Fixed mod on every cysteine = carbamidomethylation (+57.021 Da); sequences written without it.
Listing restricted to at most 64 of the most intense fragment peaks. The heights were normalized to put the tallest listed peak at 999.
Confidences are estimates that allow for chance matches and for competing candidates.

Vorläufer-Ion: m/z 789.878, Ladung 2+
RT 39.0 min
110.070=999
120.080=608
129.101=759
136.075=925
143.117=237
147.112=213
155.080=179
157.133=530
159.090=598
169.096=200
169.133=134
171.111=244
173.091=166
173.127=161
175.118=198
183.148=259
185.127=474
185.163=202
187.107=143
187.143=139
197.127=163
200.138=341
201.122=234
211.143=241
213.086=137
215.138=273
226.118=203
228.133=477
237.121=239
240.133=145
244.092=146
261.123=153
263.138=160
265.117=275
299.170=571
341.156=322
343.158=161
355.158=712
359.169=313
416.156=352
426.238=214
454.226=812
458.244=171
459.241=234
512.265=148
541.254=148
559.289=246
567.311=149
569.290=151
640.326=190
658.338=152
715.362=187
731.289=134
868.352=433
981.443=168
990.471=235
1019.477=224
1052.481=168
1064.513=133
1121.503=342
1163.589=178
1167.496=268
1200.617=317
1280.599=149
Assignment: ALNLDAIHDTVHEM
How sure: firm, 99%
Modified residues: none
Elemental formula: C67H107N19O23S
Precursor neutral mass: 1577.741 Da
Cleavage: one end was not made by the enzyme
Fragment annotation:
110.070  H immonium
157.133  a2
185.127  b2
299.170  b3
343.158  internal NLD
416.156  y3
715.362  b13++
731.289  y6
868.352  y7
981.443  y8
1052.481  y9
1064.513  b10
1163.589  b11
1167.496  y10
1280.599  y11

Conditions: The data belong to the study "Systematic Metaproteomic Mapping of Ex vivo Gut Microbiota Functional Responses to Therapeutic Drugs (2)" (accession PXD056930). Sample conditions: organism: human gut metagenome; material: feces (ex vivo cultured gut microbiota). Enzyme used for proteolysis: trypsin. The spectra come from Orbitrap Exploris 480, and fragmentation was by HCD.